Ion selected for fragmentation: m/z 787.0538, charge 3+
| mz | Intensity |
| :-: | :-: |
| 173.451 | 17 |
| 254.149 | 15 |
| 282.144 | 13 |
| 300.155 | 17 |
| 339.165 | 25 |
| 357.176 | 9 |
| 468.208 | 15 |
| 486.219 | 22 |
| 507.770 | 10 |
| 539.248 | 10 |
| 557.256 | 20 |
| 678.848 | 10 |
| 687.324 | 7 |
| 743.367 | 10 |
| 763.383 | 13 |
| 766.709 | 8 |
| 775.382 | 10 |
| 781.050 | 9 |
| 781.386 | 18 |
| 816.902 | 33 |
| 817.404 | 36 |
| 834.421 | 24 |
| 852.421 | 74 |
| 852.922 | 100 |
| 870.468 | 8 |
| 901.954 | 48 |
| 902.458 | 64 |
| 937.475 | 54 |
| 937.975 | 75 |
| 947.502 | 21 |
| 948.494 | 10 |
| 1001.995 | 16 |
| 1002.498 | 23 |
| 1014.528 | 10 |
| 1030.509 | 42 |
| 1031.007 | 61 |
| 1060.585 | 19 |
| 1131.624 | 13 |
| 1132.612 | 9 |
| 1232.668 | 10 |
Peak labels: y14(2+) iso1 at 852.92 | y16(2+) iso1 at 937.98 | y14(2+) at 852.42 | y15(2+) iso1 at 902.46 | y18(2+) iso1 at 1031.01 | y16(2+) at 937.48 | y15(2+) at 901.95 | y18(2+) at 1030.51 | y13(2+) iso1 at 817.40 | y13(2+) at 816.90 | b4-H2O at 339.17 | y17(2+) iso1 at 1002.50 | b5 at 486.22 | b6 at 557.26 | prec-NH3(3+) at 781.39 | b3 at 300.16 | y17(2+) at 1002.00 | b5-H2O at 468.21 | b3-H2O at 282.14 | y8(2+) at 507.77 | y12(2+) at 743.37 | b6-H2O at 539.25 | y8 at 1014.53 | y11(2+) at 678.85 | prec-H2O(3+) at 781.05 | b4 at 357.18
Peptide candidates:
1. [Formyl]-LGTGEAVAFENIDKAPEERER, 0.35
Precursor neutral mass: 2358.140 Da

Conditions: The sample: material: cell lysate; treatment: vehicle (DMSO); time: 4 h. Cleaved with trypsin. Source instrument: Orbitrap Fusion.